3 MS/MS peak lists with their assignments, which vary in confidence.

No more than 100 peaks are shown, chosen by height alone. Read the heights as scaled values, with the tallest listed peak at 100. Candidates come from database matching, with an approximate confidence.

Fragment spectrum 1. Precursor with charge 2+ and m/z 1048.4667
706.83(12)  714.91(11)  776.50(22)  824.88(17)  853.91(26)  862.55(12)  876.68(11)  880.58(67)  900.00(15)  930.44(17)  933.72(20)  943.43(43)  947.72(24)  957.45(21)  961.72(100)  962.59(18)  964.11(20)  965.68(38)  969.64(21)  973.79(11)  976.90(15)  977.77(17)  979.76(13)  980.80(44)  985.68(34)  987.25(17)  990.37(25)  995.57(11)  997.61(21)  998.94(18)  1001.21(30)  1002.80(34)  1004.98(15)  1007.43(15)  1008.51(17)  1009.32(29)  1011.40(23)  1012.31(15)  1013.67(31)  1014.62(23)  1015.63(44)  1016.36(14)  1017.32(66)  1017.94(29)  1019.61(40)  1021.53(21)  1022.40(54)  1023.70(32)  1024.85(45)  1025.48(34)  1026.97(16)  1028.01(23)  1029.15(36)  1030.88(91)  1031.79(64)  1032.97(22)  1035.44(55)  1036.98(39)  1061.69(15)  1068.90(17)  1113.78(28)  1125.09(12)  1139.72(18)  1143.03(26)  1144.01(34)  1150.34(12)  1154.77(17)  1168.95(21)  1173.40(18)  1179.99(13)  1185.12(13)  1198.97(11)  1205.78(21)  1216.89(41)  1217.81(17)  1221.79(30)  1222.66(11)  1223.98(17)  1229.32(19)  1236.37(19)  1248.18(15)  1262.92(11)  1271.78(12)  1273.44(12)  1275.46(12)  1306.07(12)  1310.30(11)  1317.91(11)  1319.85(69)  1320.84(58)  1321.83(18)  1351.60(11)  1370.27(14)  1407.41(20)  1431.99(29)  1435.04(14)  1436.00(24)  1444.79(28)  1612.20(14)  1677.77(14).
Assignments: 880.58 [y_8]; 961.72 [y_17^2]; 979.76 [y_9]; 1002.80 [b_9]; 1216.89 [b_11]; 1217.81 [b_11 iso1]; 1317.91 [b_12]; 1319.85 [y_12]; 1320.84 [y_12 iso1]; 1435.04 [y_13]
Match: SSPFNEDPQDVTTAM[Oxidation]EGVR
Reliability: 85%
Runners-up: other (prob. 15%)
Molecular formula: C86H134N24O35S
Backbone bonds with an ion: 7 of 18

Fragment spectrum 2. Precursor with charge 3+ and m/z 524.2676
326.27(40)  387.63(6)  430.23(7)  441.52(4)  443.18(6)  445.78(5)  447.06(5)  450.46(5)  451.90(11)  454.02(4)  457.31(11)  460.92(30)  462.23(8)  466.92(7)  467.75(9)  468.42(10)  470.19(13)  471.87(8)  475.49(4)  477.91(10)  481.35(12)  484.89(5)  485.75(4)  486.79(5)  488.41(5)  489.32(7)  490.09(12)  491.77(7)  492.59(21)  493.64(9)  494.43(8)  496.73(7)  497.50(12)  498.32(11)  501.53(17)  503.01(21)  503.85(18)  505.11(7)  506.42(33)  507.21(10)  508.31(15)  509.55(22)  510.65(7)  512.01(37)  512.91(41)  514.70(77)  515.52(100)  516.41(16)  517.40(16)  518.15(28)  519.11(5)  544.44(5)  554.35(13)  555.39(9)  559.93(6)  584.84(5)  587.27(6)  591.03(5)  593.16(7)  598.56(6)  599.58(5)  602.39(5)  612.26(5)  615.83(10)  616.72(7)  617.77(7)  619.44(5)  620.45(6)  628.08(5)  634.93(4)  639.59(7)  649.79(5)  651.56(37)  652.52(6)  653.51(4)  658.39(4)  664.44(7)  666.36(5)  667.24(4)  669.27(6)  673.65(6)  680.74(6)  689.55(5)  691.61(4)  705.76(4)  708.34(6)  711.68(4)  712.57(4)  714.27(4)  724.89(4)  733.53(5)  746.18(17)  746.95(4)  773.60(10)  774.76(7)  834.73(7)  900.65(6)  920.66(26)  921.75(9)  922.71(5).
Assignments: 326.27 [y_6^2]; 451.90 [b_8-18^2]; 457.31 [y_4]; 460.92 [b_8^2]; 509.55 [b_9^2]; 554.35 [y_5]; 615.83 [y_11^2]; 651.56 [y_6]; 652.52 [y_6 iso1]; 658.39 [b_6]; 773.60 [b_7]; 920.66 [b_8]; 921.75 [b_8 iso1]
Match: KIVETSDM[Oxidation]PPPGQR
Reliability: 40%
Runners-up: other (prob. 60%)

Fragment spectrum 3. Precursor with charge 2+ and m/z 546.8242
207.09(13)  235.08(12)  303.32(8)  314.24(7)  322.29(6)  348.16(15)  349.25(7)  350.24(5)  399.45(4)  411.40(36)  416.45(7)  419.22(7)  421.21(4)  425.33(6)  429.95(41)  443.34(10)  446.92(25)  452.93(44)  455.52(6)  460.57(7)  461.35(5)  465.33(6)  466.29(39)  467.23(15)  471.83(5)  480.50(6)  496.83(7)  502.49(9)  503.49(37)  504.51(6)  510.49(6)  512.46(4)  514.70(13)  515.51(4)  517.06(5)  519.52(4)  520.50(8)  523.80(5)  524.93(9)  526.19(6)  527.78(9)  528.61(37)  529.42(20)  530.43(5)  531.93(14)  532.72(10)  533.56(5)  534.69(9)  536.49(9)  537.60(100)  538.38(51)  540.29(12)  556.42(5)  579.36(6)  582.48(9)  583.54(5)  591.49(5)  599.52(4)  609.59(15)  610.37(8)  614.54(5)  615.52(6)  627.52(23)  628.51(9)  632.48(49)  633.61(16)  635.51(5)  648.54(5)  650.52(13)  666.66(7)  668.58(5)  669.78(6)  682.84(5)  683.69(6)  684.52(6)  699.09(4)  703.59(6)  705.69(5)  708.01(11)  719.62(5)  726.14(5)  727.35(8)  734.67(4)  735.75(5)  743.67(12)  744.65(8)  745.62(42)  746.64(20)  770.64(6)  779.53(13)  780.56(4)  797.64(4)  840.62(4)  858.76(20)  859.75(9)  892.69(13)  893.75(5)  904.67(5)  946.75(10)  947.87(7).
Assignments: 303.32 [y_2]; 399.45 [y_3-17]; 416.45 [y_3]; 429.95 [y_7^2]; 443.34 [b_4-18]; 503.49 [y_4]; 504.51 [y_4 iso1]; 537.60 [prec-18^2]; 614.54 [y_5-18]; 615.52 [y_5-17]; 632.48 [y_5]; 633.61 [y_5 iso1]; 745.62 [y_6]; 746.64 [y_6 iso1]; 840.62 [y_7-18]; 858.76 [y_7]; 859.75 [y_7 iso1]; 946.75 [b_8]; 947.87 [b_8 iso1]
Match: SFLLESLRK
Reliability: 95%
Molecular formula: C50H85N13O14
Backbone bonds with an ion: 7 of 8

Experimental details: Source species: Selaginella moellendorffii. Digestion enzyme: trypsin. Spectra from Orbitrap Fusion Lumos. Fragment tolerance: 0.5 m/z.